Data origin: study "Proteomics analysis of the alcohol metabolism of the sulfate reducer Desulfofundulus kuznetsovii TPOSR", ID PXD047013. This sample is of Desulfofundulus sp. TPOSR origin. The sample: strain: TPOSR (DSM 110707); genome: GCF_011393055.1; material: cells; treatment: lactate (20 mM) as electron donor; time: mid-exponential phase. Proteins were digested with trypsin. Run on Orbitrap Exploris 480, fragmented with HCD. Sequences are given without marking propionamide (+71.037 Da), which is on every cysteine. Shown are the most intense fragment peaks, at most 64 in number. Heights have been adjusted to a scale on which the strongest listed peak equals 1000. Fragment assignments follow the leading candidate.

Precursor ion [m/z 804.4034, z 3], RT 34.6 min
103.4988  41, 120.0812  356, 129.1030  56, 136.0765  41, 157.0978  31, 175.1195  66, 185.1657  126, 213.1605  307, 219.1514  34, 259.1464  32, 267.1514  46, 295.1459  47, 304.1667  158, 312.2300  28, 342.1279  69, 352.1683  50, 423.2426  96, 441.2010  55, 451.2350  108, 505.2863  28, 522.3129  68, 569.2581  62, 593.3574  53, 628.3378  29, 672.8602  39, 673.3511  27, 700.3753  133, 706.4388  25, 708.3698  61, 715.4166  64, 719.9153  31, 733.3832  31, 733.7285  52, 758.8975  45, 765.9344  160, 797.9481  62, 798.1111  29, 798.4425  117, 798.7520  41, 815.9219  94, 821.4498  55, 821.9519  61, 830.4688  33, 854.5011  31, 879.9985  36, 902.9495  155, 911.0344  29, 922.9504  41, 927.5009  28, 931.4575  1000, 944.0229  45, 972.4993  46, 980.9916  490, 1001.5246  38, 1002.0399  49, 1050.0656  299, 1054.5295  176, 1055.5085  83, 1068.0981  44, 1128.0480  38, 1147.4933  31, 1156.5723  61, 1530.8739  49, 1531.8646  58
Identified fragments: immonium F at 120.0812 | a2+ at 129.1030 | b2+ at 157.0978 | y1+ at 175.1195 | internal FF-CO at 267.1514 | internal FF at 295.1459 | b3+ at 304.1667 | internal GFF at 352.1683 | a4+ at 423.2426 | b4+ at 451.2350 | y11++ at 672.8602 | y12++ at 708.3698 | y6+ at 715.4166 | y13++ at 758.8975 | y14++ at 815.9219 | y15++ at 902.9495 | y16-NH3++ at 922.9504 | y8+ at 927.5009 | y16++ at 931.4575 | y17++ at 980.9916 | y18++ at 1054.5295 | y19++ at 1128.0480 | y20++ at 1156.5723
Match: VGFFVGCNTAFNRPDLEQAVR [near certain]
Theoretical neutral mass: 2410.1852 Da; Mass error: +1.3 ppm; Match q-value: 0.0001; Precursor neutral mass: 2410.188 Da; Residues the ladder does not order: F11-R13, P14-D15, L16-V20